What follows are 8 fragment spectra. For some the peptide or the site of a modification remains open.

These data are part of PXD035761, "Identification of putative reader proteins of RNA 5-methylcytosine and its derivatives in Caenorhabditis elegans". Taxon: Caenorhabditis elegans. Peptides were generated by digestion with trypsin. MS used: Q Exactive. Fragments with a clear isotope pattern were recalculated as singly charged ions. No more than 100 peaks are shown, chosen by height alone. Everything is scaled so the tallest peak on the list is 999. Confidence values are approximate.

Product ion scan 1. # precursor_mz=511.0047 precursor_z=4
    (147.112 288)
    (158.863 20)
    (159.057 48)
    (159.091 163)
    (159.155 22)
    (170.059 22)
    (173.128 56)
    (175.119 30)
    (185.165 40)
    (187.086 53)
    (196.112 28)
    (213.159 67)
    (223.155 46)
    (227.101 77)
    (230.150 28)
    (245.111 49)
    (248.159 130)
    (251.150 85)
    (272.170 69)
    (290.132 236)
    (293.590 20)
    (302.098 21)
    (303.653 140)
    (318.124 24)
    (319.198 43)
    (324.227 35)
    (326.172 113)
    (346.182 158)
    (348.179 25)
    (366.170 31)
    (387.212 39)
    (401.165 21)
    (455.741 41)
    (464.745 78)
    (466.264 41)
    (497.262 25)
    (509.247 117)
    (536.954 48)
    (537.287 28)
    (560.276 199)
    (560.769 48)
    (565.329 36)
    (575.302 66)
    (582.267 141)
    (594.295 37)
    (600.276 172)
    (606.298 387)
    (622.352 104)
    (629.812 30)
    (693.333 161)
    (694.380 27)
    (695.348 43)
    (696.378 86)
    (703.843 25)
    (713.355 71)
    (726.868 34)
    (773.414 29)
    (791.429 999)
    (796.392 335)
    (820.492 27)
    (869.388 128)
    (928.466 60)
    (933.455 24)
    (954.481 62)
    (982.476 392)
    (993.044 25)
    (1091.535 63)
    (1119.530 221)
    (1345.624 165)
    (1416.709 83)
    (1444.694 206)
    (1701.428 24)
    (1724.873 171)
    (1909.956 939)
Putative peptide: MWDRPNEALHPEVFATK 99%
Precursor mass error: +0.5 ppm
Stretches of unproven order: P5-L9
Marked peaks: [(791.429, "y7"), (1909.956, "y16"), (147.112, "y1"), (290.132, "a2"), (159.091, "immonium W"), (248.159, "y2"), (326.172, "int. PEV"), (251.150, "int. LH"), (464.745, "y8++"), (227.101, "int. PE"), (575.302, "y15+++"), (536.954, "y14+++"), (223.155, "int. LH-CO"), (319.198, "y3"), (455.741, "y8-H2O++"), (466.264, "y4"), (387.212, "y7-H2O++"), (565.329, "y5"), (726.868, "y13++"), (773.414, "y7-H2O"), (230.150, "y2-H2O"), (537.287, "y14+++ 13C"), (694.380, "y6"), (318.124, "b2")]

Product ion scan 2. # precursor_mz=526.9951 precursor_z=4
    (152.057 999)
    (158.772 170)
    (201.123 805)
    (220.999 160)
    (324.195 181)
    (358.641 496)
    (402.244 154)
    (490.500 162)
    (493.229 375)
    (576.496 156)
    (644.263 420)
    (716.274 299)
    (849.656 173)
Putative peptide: M[+15.9949]HLMDYSLLVGIHDC[+57.0215]ER 45%; or MHLM[+15.9949]DYSLLVGIHDC[+57.0215]ER 15%
Localization is not certain.
Marked peaks, assuming the first: [(358.641, "y5++"), (644.263, "b5"), (493.229, "y8++"), (716.274, "y5")]

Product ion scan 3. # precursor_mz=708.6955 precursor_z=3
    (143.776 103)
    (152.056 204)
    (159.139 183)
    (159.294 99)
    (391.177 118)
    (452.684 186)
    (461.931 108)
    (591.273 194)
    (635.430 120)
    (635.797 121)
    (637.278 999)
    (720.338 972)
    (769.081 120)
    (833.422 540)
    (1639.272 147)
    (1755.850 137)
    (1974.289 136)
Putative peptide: SSGYLDILGTANVITLDDEK 60%
Marked peaks: [(720.338, "y6"), (833.422, "y7"), (391.177, "y3")]

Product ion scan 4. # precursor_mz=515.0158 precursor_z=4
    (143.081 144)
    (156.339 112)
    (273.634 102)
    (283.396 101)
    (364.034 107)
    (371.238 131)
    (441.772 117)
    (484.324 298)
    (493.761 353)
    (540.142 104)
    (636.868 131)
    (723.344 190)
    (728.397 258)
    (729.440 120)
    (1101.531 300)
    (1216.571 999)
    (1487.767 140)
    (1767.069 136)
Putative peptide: RLTLEDLDDSWDRGIPR 90%
Precursor mass error: +0.2 ppm
Stretches of unproven order: R1-T3, E5-D6, S10-R17
Marked peaks: [(1216.571, "y10"), (493.761, "y8++"), (1101.531, "y9"), (484.324, "b4"), (728.397, "b6"), (371.238, "b3")]

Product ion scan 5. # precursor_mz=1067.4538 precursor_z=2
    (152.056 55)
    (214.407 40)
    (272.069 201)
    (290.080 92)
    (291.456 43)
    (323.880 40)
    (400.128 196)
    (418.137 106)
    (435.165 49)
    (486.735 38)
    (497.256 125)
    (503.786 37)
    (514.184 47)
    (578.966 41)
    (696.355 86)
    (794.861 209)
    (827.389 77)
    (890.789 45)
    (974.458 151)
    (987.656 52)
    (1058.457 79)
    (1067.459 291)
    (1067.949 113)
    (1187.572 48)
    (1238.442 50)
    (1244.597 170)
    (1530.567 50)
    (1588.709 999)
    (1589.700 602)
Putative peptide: EC[+57.0215]QQPSC[+57.0215]GGGVFMAQHANR 99%
Precursor mass error: -0.4 ppm
Stretches of unproven order: E1-C2, P5-C7, G9-V11, A14-Q15, H16-R19
Marked peaks: [(1588.709, "y15"), (1589.700, "y15 13C"), (1067.459, "precursor++"), (794.861, "y15++"), (272.069, "b2-H2O"), (400.128, "b3-H2O"), (1244.597, "y12"), (974.458, "y8"), (497.256, "y4"), (418.137, "b3"), (290.080, "b2"), (696.355, "y6"), (1058.457, "precursor-H2O++"), (827.389, "y7"), (1187.572, "y11")]

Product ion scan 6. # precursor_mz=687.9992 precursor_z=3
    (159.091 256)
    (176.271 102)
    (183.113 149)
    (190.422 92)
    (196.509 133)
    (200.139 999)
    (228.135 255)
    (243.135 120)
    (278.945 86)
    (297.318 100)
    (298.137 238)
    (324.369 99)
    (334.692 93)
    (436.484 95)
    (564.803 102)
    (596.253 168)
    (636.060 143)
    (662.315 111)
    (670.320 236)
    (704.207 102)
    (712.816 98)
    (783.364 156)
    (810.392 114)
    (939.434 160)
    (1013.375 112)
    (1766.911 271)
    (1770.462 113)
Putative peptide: NLPAEVQEELETLC[+57.0215]ASMK 60%
Marked peaks: [(200.139, "a2"), (228.135, "b2"), (298.137, "int. PAE"), (596.253, "y5"), (939.434, "y8"), (810.392, "y7")]

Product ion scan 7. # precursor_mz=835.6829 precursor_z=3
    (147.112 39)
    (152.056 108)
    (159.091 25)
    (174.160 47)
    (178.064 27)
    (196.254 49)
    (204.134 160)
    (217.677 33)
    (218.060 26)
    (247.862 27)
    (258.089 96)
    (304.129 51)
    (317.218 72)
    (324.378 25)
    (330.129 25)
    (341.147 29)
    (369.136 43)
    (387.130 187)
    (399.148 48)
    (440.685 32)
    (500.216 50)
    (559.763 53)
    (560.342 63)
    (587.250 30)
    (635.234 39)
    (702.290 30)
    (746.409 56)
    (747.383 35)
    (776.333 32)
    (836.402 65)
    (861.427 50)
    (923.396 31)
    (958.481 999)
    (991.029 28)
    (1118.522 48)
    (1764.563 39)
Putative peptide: SSFPC[+57.0215]ELSDFGC[+57.0215]C[+57.0215]PDGETAALGK 90%
Precursor mass error: -1.0 ppm
Stretches of unproven order: S1-C12, G16-E17, T18-A20
Marked peaks: [(958.481, "y10"), (204.134, "y2"), (258.089, "int. PC[+57.0215]"), (317.218, "y3"), (560.342, "y6"), (746.409, "y8"), (559.763, "y11++"), (304.129, "b3-H2O"), (861.427, "y9"), (500.216, "int. PC[+57.0215]EL"), (399.148, "int. PDGE"), (1118.522, "y11"), (147.112, "y1"), (587.250, "int. PC[+57.0215]ELS"), (218.060, "int. GC[+57.0215]")]

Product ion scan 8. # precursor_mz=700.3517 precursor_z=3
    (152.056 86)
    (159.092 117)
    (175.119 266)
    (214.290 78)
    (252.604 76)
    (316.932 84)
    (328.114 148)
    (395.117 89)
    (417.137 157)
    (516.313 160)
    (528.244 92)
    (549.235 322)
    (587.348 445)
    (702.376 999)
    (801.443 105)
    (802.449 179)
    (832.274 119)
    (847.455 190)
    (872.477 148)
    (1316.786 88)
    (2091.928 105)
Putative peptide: GAAAQEIVWDDAAVDALLDR 90%
Precursor mass error: +0.1 ppm
Stretches of unproven order: G1-E6, I7-A12, L17-D19
Marked peaks: [(702.376, "y6"), (587.348, "y5"), (175.119, "y1"), (516.313, "y4"), (417.137, "int. WDD"), (872.477, "y8"), (159.092, "immonium W"), (801.443, "y7"), (528.244, "b6")]